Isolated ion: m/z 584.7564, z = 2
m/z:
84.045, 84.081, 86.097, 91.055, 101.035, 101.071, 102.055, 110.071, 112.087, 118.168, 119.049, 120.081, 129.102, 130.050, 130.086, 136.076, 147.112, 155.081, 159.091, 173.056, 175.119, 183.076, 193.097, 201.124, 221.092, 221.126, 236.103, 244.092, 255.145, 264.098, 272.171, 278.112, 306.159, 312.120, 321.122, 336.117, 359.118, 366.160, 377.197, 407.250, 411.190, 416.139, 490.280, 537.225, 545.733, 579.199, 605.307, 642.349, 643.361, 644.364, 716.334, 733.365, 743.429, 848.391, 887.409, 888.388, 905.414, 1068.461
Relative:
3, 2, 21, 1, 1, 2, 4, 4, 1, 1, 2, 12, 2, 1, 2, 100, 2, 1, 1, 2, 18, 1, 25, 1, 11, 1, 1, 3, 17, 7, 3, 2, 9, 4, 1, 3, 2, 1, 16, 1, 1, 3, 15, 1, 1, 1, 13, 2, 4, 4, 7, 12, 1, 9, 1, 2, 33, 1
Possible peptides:
  (carb)-GYGDQDLAMR | 0.80
  none of these | 0.20
Observed mass: 1167.498 Da
Fragment ions:
136.076	imm Y
905.414	y8
193.097	internal YG-CO
86.097	imm L/I
175.119	y1
377.197	y3
490.280	y4
605.307	y5
733.365	y6
221.092	internal YG
306.159	y2
848.391	y7
264.098	b2
716.334	y6-NH3
336.117	internal YGD
84.045	imm Q-NH3
244.092	internal DQ
416.139	internal GDQD
101.071	imm Q
888.388	y8-NH3
359.118	internal DQD
173.056	internal GD
101.035	b1
887.409	y8-H2O
321.122	b3
236.103	a2
112.087	imm R-NH3

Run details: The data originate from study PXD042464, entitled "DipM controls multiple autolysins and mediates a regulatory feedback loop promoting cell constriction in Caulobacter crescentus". The biological source of the sample is Caulobacter vibrioides. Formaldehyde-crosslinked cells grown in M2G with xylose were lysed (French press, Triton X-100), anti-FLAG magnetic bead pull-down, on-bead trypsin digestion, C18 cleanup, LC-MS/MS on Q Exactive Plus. Sample conditions: strain: NA1000 derivative; material: cells; extract: anti-FLAG co-immunoprecipitation after formaldehyde crosslinking. The sample was digested using trypsin. Which instrument and fragmentation? Q Exactive Plus and HCD.